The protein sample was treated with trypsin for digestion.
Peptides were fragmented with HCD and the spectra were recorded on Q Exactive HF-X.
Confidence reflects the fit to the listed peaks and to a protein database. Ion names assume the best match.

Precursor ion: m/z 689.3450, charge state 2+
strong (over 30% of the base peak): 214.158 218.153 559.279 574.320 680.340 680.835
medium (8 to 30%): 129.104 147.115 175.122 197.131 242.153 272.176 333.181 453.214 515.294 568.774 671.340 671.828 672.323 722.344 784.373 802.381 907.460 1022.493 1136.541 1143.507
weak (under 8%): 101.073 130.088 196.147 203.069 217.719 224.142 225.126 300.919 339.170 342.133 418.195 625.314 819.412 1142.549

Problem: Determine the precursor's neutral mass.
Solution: Subtract 1.00728 from the m/z and multiply the result by 2: 1376.675 Da.

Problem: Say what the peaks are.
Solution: a1 = 101.073, y1-H2O = 129.104, y1-NH3 = 130.088, y1 = 147.115, a2 = 214.158, y2 = 218.153, b2-H2O = 224.142, b2-NH3 = 225.126, b2 = 242.153, y3 = 333.181, b3-NH3 = 339.170, int PED = 342.133, b4-H2O = 453.214, y5 = 559.279, y10(2+) = 568.774, y11(2+) = 625.314, parent-H2O(2+) = 680.340, parent-NH3(2+) = 680.835, y6 = 722.344, b7-NH3 = 802.381, b7 = 819.412, y8 = 907.460, y9 = 1022.493, y10 = 1136.541, b10-NH3 = 1143.507

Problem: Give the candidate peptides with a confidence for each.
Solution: QINDGKYPEDAK - 0.99

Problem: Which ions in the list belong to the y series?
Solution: y1, y2, y3, y5, y6, y8, y9, y10 and y11.

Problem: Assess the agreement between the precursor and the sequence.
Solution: The error is +13.2 ppm, given a calculated m/z of 689.3359.

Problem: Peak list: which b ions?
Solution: b2 and b7.